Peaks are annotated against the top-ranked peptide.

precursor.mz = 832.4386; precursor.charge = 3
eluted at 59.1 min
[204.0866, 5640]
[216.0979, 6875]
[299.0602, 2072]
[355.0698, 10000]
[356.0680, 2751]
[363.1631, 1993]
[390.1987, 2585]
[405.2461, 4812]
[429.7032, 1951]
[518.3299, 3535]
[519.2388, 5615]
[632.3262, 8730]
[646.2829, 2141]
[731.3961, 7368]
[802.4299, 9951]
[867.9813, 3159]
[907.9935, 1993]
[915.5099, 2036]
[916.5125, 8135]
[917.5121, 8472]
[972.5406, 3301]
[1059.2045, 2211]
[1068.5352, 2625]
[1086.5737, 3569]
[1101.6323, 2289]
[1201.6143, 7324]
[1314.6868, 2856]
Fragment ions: {"390.1987": "y3 +NEK", "519.2388": "y4 +E", "632.3262": "y5 +L", "731.3961": "y6 +V", "802.4299": "y7 +A", "915.5099": "y8 +L", "972.5406": "y9 +G", "1086.5737": "y10 +N", "1201.6143": "y11 +D", "1314.6868": "y12 +I", "867.9813": "y16^2+", "916.5125": "y17^2+ +P", "216.0979": "b2 +TN", "363.1631": "b3 +F", "1068.5352": "b10", "907.9935": "y17-NH3^2+", "646.2829": "b6-H2O", "405.2461": "internal PPPI", "518.3299": "internal PPPIL"}
Best hit: TNFEATPPPILIDNGLAVLENEK
Confidence: almost certain, 99%
Molecular formula: C112H179N27O37
Monoisotopic mass: 2494.2955 Da
Bond coverage: 15 of 22
Observed mass: 2494.294 Da

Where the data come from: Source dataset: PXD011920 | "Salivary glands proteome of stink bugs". Comparative proteomics of salivary glands from two phytophagous stink bugs, the invasive brown marmorated stink bug and the native southern green stink bug, to characterise salivary proteins potentially involved in plant-insect interactions. Salivary glands were dissected from mature females of each species and analysed by LC-MS/MS. Sample details: material: salivary glands (mature females); extract: soluble protein, trypsin digest. The protease here was trypsin. What were the spectra measured on? Q Exactive Plus.